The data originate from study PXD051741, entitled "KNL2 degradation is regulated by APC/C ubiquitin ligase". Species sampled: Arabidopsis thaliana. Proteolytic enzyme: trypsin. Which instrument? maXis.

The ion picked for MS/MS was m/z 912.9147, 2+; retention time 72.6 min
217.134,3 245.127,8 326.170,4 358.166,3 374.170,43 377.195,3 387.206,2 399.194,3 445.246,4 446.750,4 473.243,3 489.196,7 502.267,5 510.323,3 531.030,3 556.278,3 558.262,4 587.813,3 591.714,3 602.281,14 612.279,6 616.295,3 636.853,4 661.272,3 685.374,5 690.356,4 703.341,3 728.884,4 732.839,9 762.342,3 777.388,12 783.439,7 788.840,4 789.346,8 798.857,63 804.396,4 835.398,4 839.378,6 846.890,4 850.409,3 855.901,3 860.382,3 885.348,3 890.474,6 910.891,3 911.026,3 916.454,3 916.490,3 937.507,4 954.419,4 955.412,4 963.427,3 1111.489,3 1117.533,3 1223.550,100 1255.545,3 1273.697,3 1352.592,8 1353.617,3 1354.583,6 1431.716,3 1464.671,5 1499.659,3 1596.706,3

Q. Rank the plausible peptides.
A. DLPFEPTADFWEAMR (99%)

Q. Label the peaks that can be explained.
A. y3 +AMR = 377.20; y6 +FWE = 839.38; y7 +D = 954.42; y10 +PTA = 1223.55; y10++ = 612.28; y11 +E = 1352.59; y12 +F = 1499.66; y13 +P = 1596.71; y13++ = 798.86; b3 +DLP = 326.17; b4 +F = 473.24; b5 +E = 602.28; y14-NH3++ = 846.89; a4 = 445.25; int PF-CO = 217.13; int PF = 245.13; int PFE = 374.17

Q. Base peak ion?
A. For m/z 1223.550, the assignment is y10: the last 10 residues (PTADFWEAMR), charge 1+.

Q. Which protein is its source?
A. Pentatricopeptide repeat-containing protein At2g15690, mitochondrial (PCMP-H66, Q9ZQE5), residues 398 to 412; the same sequence is also encoded elsewhere (other genes: 3).

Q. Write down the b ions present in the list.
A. b3, b4 and b5.

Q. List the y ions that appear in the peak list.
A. y3, y6, y7, y10, y11, y12 and y13.